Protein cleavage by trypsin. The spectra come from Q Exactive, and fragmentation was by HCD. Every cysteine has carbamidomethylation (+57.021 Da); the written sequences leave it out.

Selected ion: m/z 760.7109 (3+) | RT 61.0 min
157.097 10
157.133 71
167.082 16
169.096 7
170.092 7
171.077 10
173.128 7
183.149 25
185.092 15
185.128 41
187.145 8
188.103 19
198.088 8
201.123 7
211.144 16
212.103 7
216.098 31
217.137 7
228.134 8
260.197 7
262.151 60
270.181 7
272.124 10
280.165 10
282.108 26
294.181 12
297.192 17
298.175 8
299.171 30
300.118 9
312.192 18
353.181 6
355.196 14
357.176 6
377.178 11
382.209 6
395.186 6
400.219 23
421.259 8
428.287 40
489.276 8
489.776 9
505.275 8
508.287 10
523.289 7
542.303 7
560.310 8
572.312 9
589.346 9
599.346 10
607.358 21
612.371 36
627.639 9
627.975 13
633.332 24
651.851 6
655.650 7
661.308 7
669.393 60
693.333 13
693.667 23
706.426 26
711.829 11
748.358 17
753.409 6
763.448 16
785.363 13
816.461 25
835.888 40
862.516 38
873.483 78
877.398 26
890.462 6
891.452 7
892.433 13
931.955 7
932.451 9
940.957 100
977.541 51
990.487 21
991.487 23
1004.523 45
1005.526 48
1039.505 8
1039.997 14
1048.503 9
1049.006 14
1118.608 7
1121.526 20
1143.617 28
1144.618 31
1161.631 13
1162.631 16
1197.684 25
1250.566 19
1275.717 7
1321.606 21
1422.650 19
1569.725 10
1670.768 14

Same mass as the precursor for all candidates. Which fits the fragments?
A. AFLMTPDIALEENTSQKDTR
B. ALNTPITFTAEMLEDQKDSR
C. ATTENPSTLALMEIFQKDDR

Option B, ALNTPITFTAEMLEDQKDSR.

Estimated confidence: secure, 99%
Annotated peaks:
157.133: a2
185.128: b2
262.151: y2
294.181: int(TPI-H2O)
299.171: b3
312.192: int(TPI)
377.178: y3
382.209: b4-H2O
400.219: b4
505.275: y4
560.310: int(PITFT)
633.332: y5
661.308: y11^2+
711.829: y12^2+
748.358: y6
785.363: y13^2+
835.888: y14^2+
877.398: y7
892.433: y15^2+
931.955: y16-H2O^2+
932.451: y16-NH3^2+
940.957: y16^2+
990.487: y8
991.487: y17^2+
1039.505: y18-H2O^2+
1039.997: y18-NH3^2+
1048.503: y18^2+
1049.006: y18^2+ 13C
1121.526: y9
1250.566: y10
1321.606: y11
1422.650: y12
1569.725: y13
1670.768: y14
Likely also present: IVAHSVVGVDPSIMGFGPSPAIK (3+), giving y2 260.197, b4 421.259, y4 428.287, b5 508.287, b6 607.358, y6 612.371, y7 669.393, b7 706.426, b8 763.448, y8 816.461, b9 862.516, y9 873.483, b10 977.541, y10 1004.523, b12 1161.631